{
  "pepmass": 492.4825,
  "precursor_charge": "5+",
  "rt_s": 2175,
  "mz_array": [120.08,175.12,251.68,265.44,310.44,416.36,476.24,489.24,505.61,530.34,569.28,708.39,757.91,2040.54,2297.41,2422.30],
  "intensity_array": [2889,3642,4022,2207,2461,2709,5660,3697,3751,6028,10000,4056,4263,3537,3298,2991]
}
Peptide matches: {"IRFLLDSVVEEIKGGDKVEGVR": "toss-up, 60%"}
Neutral mass: 2457.376 Da
Annotated peaks: {"120.08": "imm. F", "175.12": "y1", "505.61": "y14^3", "530.34": "b4", "708.39": "y13^2", "757.91": "y14^2"}

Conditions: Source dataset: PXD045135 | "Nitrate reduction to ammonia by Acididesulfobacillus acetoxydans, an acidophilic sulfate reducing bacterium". In terms of species, the sample is from Acididesulfobacillus acetoxydans. Recorded for this sample: strain: DSM 29876; material: cells; medium: anoxic basal medium with glycerol and yeast extract; time: mid-exponential phase; treatment: nitrate as electron acceptor (20 mM nitrate). Digestion enzyme: trypsin. Mass spectrometer: Orbitrap Exploris 480. Fragmentation method: HCD.